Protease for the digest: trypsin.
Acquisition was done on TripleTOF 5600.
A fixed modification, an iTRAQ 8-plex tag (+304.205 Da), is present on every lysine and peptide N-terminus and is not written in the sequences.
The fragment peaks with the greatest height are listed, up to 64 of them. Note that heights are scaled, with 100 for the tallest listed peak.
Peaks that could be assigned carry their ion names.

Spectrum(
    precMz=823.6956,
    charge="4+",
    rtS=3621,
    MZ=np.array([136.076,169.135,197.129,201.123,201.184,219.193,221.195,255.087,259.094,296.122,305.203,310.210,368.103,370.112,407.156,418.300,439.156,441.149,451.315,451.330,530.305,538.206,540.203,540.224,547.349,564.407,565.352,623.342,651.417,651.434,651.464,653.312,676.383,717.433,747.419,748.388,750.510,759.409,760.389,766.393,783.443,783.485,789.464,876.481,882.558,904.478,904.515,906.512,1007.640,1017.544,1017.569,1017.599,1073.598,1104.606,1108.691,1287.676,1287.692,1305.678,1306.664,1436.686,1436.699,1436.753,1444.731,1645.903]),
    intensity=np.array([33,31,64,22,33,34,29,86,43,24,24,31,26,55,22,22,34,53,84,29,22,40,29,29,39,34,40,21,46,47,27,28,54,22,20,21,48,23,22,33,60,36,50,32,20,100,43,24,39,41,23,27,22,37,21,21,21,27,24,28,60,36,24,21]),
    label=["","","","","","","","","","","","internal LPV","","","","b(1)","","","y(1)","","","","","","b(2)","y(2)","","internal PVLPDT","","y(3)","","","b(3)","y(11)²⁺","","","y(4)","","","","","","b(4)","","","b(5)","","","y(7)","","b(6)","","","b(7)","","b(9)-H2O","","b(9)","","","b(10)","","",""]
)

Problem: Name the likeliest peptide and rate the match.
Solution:
1. LEELDLSSNMLPVLPDTIGSLVSLK [0.99]

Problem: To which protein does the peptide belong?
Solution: Disease resistance R13L4/SHOC-2-like LRR domain-containing protein (Ahy_Scaffold1g107237, A0A444WV47), residues 347 to 371.

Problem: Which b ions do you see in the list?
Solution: b1, b2, b3, b4, b5, b6, b7, b9 and b10.

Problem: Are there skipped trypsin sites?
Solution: There are none.

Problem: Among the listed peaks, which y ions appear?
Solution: y1, y2, y3, y4, y7 and y11.